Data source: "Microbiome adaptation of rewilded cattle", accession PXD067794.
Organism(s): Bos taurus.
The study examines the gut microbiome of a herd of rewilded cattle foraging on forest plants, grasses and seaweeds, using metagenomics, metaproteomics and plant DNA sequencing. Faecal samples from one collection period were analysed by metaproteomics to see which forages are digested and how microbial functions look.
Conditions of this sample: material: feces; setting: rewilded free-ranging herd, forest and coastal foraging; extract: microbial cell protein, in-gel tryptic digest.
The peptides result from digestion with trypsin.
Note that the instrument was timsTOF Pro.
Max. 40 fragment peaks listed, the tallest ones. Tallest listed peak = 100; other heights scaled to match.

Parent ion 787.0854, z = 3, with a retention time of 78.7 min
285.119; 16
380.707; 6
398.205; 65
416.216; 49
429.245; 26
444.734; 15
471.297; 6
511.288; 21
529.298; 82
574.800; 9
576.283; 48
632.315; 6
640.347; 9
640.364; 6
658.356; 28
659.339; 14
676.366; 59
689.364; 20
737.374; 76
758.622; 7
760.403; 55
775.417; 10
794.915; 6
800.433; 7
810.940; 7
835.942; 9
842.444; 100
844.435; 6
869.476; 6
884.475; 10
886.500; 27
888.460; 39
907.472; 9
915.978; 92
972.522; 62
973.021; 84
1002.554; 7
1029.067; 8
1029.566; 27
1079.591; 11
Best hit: NSTIIFPLPIDM(ox)LQAIM(ox)GPKQ, 99%
Modifications: oxidation on M12 and oxidation on M17
Elemental formula: C106H175N25O31S2
Precursor error: +0.7 ppm
Intensity explained: 90%
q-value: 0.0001
Protein's organism: Bos taurus
Measured neutral mass: 2358.234 Da
Stretches of unproven order: N1-S2, P7-L8, P9-I10, M12-L13, G18-Q21
Fragment annotation:
285.119: b3-H2O
380.707: y7++
398.205: b4-H2O
416.216: b4
429.245: y4
444.734: y8++
471.297: int(IIFP)
511.288: b5-H2O
529.298: b5
574.800: y10++
576.283: y5
632.315: y11++
658.356: b6-H2O
659.339: b6-NH3
676.366: b6
689.364: y6
737.374: y13++
760.403: y7
842.444: y15++
869.476: b8-NH3
886.500: b8
888.460: y8
907.472: y16-NH3++
915.978: y16++
972.522: y17++
973.021: y17++ isotope
1029.067: y18++
1079.591: y19++